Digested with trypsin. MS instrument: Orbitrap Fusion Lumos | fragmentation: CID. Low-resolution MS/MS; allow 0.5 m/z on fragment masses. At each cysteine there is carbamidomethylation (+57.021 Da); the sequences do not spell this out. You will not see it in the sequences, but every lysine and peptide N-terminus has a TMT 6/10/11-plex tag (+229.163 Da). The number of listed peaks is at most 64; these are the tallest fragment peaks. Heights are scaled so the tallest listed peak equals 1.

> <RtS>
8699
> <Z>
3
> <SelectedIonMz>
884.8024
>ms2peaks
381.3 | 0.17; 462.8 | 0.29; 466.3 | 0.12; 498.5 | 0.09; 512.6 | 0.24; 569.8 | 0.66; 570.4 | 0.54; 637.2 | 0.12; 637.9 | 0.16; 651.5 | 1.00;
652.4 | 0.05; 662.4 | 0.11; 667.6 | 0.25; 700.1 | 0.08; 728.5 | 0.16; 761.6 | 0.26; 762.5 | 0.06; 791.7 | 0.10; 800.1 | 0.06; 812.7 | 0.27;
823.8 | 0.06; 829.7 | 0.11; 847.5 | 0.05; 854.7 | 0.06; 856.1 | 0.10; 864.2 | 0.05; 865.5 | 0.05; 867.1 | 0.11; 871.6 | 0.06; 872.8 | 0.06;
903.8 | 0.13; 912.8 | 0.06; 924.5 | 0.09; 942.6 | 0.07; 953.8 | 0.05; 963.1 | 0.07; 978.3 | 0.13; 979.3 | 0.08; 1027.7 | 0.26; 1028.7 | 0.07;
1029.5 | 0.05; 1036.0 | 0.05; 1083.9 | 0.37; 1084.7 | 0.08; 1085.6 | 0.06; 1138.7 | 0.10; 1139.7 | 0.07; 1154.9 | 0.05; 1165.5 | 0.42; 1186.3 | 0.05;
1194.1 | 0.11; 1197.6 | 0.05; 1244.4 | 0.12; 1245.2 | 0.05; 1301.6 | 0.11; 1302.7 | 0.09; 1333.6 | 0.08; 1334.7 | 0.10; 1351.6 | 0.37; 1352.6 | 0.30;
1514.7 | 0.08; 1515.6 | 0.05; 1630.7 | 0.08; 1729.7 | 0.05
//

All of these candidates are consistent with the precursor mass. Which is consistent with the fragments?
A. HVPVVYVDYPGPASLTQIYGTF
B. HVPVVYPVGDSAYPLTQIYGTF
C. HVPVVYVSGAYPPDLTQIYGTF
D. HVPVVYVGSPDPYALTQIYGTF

A, i.e. HVPVVYVDYPGPASLTQIYGTF. Matched b and y ions by option: 27 for A, 16 for B, 18 for C and 17 for D.

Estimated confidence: firm, 99%
Annotation: b9^2 651.5, b8^2 569.8, b19^2 1165.5, b18^2 1083.9, y13 1351.6, y13 isotope 1352.6, b6^2 462.8, b13^2 812.7, b5 761.6, b7^2 512.6, b5^2 381.3, y6 or b11^2 728.5, b15-H2O^2 903.8, b2 466.3, b21^2 1244.4, b20^2 1194.1, y7 829.7, b4 662.4, b9 1301.6, b14^2 856.1, b8 1138.7, y13-NH3 1334.7, b9 isotope 1302.7, b6 or y8-H2O 924.5, b10^2 700.1, y14 1514.7, y13-H2O 1333.6, b8 isotope 1139.7, y8 942.6, b16^2 963.1, b5 isotope 762.5, b15^2 912.8, y14 isotope 1515.6, y11 1197.6